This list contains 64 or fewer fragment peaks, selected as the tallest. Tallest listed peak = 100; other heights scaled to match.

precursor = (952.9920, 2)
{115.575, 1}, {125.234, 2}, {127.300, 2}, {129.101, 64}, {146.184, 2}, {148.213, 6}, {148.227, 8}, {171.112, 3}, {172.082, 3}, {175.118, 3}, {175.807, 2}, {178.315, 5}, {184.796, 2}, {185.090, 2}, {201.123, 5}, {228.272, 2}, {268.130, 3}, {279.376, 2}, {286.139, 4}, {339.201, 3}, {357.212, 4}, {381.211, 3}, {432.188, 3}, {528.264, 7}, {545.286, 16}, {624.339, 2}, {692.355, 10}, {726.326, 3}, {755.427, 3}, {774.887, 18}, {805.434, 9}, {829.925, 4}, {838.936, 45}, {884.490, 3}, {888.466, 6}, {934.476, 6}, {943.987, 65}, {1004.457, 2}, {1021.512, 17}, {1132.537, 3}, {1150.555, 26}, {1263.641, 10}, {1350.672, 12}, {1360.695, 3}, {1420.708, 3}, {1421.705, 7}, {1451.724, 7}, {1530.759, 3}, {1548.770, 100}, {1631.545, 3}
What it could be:
  EVKPTSIESEIFPAMAR - 99%
PTMs: none
Calculated mass: 1903.9713 Da
Precursor mass error: -1.0 ppm
Explained intensity: 75%
Bond coverage: 13 of 16
Order not fixed by the main ion series: P13-A16
Marked peaks:
{115.575, 1} = ?, {125.234, 2} = ?, {127.300, 2} = ?, {129.101, 64} = ?, {146.184, 2} = ?, {148.213, 6} = ?, {148.227, 8} = ?, {171.112, 3} = ?, {172.082, 3} = ?, {175.118, 3} = y1, {175.807, 2} = ?, {178.315, 5} = ?, {184.796, 2} = ?, {185.090, 2} = ?, {201.123, 5} = a2, {228.272, 2} = ?, {268.130, 3} = internal PTS-H2O, {279.376, 2} = ?, {286.139, 4} = internal PTS, {339.201, 3} = b3-H2O, {357.212, 4} = b3, {381.211, 3} = ?, {432.188, 3} = ?, {528.264, 7} = y5-NH3, {545.286, 16} = y5, {624.339, 2} = b6-H2O, {692.355, 10} = y6, {726.326, 3} = ?, {755.427, 3} = b7, {774.887, 18} = y14^2, {805.434, 9} = y7, {829.925, 4} = y15-H2O^2, {838.936, 45} = y15^2, {884.490, 3} = ?, {888.466, 6} = y16^2, {934.476, 6} = y8, {943.987, 65} = precursor-H2O^2, {1004.457, 2} = ?, {1021.512, 17} = y9, {1132.537, 3} = y10-H2O, {1150.555, 26} = y10, {1263.641, 10} = y11, {1350.672, 12} = y12, {1360.695, 3} = b12, {1420.708, 3} = ?, {1421.705, 7} = ?, {1451.724, 7} = y13, {1530.759, 3} = y14-H2O, {1548.770, 100} = y14, {1631.545, 3} = ?

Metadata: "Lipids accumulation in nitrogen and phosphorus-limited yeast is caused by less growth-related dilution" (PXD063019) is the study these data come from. The study's record names Yarrowia lipolytica and Rhodotorula toruloides. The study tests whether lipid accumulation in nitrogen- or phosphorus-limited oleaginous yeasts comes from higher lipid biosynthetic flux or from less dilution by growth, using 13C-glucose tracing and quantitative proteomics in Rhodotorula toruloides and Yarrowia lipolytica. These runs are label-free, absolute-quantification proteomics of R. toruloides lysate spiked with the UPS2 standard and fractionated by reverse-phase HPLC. Experimental condition: strain: IFO0880; material: cells; method: label-free data-dependent acquisition, Orbitrap Fusion Lumos. The digest was prepared with trypsin. MS/MS fragmentation: HCD.